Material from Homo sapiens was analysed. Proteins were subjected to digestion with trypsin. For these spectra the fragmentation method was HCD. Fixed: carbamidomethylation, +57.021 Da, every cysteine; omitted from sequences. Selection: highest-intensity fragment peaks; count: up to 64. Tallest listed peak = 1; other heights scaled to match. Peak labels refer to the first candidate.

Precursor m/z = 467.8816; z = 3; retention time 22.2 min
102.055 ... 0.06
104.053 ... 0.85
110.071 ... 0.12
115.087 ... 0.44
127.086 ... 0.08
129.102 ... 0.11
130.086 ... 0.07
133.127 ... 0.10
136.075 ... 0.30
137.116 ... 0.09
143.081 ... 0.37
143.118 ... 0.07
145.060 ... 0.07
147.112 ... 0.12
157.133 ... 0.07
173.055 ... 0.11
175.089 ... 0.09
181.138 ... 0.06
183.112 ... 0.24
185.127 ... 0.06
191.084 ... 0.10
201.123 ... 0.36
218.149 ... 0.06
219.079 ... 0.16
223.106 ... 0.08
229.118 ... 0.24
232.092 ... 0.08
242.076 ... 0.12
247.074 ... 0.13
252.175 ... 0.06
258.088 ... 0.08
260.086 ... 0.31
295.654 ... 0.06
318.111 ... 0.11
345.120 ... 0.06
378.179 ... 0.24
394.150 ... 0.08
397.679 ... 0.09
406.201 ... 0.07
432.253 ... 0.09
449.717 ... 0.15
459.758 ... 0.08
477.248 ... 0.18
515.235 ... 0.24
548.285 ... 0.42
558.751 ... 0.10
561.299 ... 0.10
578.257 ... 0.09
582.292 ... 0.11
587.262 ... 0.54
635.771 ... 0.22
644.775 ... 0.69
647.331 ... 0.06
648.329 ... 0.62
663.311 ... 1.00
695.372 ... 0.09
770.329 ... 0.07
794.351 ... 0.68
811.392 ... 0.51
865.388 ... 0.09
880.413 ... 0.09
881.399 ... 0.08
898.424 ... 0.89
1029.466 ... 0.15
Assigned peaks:
- 147.112: y1
- 432.253: y3
- 561.299: y4
- 648.329: y5
- 811.392: y6
- 406.201: y6(2+)
- 898.424: y7
- 449.717: y7(2+)
- 1029.466: y8
- 515.235: y8(2+)
- 558.751: y9(2+)
- 587.262: y10(2+)
- 644.775: y11(2+)
- 229.118: b2
- 129.102: y1-H2O
- 130.086: y1-NH3
- 880.413: y7-H2O
- 881.399: y7-NH3
- 578.257: y10-H2O(2+)
- 635.771: y11-H2O(2+)
- 201.123: a2
- 145.060: internal GS
- 173.055: internal DG
- 191.084: internal SM-CO
- 219.079: internal SM
- 242.076: internal DGS-H2O
- 260.086: internal DGS
- 102.055: imm. E
- 104.053: imm. M
- 136.075: imm. Y
Peptide call: LDGSMSYSEREK
Certainty: 99%
Could also be: nothing close
Mods: none
Bond coverage: 10 of 11
Protein match: Lymphoid-specific helicase (HELLS, Q9NRZ9)
Protein positions: 645-656
Taxon: Homo sapiens
Probably mixed in: AAMDAVCAK (2+, m/z 468.72): b2 143.081, y2 218.149, y3 378.179, y4 477.248, y5 548.285, y6 663.311, y7 794.351, y8 865.388